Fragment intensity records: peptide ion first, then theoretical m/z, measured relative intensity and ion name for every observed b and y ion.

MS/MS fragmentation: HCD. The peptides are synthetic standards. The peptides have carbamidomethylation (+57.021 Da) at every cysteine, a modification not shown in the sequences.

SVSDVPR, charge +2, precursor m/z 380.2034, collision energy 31
175.119	11 "y1"
187.108	16 "b2"
272.172	14 "y2"
371.240	44 "y3"
486.267	9 "y4"
573.299	100 "y5"

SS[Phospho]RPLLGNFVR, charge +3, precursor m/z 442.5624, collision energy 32
175.119	22 "y1"
211.132	1 "y3++"
274.187	16 "y2"
411.139	1 "b3"
421.256	23 "y3"
508.192	4 "b4"
535.299	27 "y4"
592.320	100 "y5"
621.276	10 "b5"
705.404	17 "y6"
915.541	3 "y8"

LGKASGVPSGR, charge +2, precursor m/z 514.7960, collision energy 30
171.113	1 "b2"
175.119	4 "y1"
299.208	15 "b3"
319.172	1 "y3"
370.245	39 "b4"
416.225	48 "y4"
429.743	47 "y9++"
457.277	9 "b5"
458.254	41 "y10++"
514.298	100 "b6"
572.315	33 "y6"
613.367	16 "b7"
659.347	87 "y7"
730.384	97 "y8"
858.479	3 "y9"
915.501	5 "y10"

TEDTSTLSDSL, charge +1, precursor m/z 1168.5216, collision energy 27
231.098	29 "b2"
346.124	51 "b3"
421.193	18 "y4"
447.172	98 "b4"
534.204	39 "b5"
534.277	33 "y5"
635.252	49 "b6"
635.325	43 "y6"
722.357	31 "y7"
748.336	100 "b7"
835.368	49 "b8"
950.395	59 "b9"
1037.427	45 "b10"

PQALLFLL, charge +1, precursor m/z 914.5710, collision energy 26
226.119	28 "b2"
245.186	2 "y2"
297.156	65 "b3"
392.254	3 "y3"
410.240	100 "b4"
523.324	79 "b5"
618.422	2 "y5"
670.392	96 "b6"
689.460	2 "y6"
783.476	44 "b7"

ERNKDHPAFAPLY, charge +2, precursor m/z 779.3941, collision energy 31
182.081	3 "y1"
286.151	3 "b2"
295.165	20 "y2"
390.691	11 "b6++"
392.218	91 "y3"
400.194	2 "b3"
439.217	5 "b7++"
463.255	21 "y4"
474.736	20 "b8++"
528.289	6 "b4"
548.270	32 "b9++"
579.801	1 "y10++"
583.789	100 "b10++"
610.324	3 "y5"
632.315	39 "b11++"
643.316	56 "b5"
688.857	35 "b12++"
714.873	2 "y12++"
778.413	11 "y7"
780.375	46 "b6"
877.427	3 "b7"
915.472	6 "y8"
948.465	13 "b8"
1030.499	1 "y9"
1095.533	19 "b9"
1166.570	60 "b10"

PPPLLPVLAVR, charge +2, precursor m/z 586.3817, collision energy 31
175.119	3 "y1"
195.113	7 "b2"
327.719	2 "y6++"
384.261	1 "y7++"
405.250	2 "b4"
489.329	12 "y9++"
518.334	4 "b5"
537.855	100 "y10++"
654.430	31 "y6"
767.514	8 "y7"
880.598	4 "y8"
977.651	34 "y9"
1074.703	6 "y10"

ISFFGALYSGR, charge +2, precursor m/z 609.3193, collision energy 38
175.119	9 "y1"
201.123	16 "b2"
232.140	3 "y2"
319.172	12 "y3"
348.192	3 "b3"
482.236	30 "y4"
595.320	45 "y5"
666.357	20 "y6"
723.378	100 "y7"
870.447	60 "y8"
1017.515	24 "y9"
1104.547	32 "y10"

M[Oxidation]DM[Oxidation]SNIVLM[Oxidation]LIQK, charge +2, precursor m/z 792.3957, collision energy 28
147.113	15 "y1"
263.070	29 "b2"
275.171	38 "y2"
388.255	27 "y3"
410.105	35 "b3"
497.137	12 "b4"
501.340	33 "y4"
611.180	18 "b5"
648.375	40 "y5"
661.365	6 "y11++"
718.878	2 "y12++"
724.264	41 "b6"
761.459	80 "y6"
823.332	18 "b7"
860.527	100 "y7"
936.417	9 "b8"
973.611	28 "y8"
1083.452	8 "b9"
1087.654	21 "y9"
1174.686	31 "y10"
1196.536	8 "b10"
1309.620	6 "b11"
1321.722	8 "y11"
1436.749	4 "y12"